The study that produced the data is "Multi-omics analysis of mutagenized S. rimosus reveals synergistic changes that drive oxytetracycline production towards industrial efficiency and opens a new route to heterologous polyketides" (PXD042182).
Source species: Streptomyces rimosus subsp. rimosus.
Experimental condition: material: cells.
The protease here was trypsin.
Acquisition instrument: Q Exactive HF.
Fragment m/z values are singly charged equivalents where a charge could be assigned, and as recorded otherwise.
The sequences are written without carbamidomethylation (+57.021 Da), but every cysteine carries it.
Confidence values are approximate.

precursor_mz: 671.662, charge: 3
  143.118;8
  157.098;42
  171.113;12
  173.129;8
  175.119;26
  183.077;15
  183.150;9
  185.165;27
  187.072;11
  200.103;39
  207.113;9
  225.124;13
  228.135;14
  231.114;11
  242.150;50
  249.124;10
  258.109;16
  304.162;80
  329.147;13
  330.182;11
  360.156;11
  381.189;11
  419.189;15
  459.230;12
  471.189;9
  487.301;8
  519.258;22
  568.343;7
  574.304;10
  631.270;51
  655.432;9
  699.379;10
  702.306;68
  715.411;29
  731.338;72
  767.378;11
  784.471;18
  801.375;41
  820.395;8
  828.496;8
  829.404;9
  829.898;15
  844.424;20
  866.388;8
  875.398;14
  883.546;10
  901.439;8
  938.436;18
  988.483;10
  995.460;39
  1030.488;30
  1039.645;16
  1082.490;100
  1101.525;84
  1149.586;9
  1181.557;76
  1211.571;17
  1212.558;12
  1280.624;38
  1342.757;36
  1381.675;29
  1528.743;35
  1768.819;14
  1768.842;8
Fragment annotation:
VA-CO internal	143.12
b2	157.10
VA internal	171.11
y1	175.12
AQ internal	200.10
b3	228.14
FT-H2O internal	231.11
FT internal	249.12
QE internal	258.11
y2	304.16
AQE internal	329.15
VSGH internal	381.19
y3	419.19
y5	631.27
y6	702.31
y7	801.38
y15-H2O++	820.40
y15++	829.40
y15++ isotope	829.90
y8	938.44
y9	995.46
y10	1082.49
y11	1181.56
y12	1280.62
y13	1381.68
y14	1528.74
y16-NH3	1768.82
Call: GVAQEFTVVSGHVAPDDER - 99%
Modified residues: none
Share of listed intensity explained: 56%
Bonds covered: 16 of 18
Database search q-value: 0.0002
Protein match: uroporphyrinogen-III C-methyltransferase (sumT, A0ABY3ZCP1)
Protein positions: 299-317
Taxon: Streptomyces rimosus
Neutral mass: 2011.964 Da
Order not fixed by the main ion series: G1-V2, P15-D16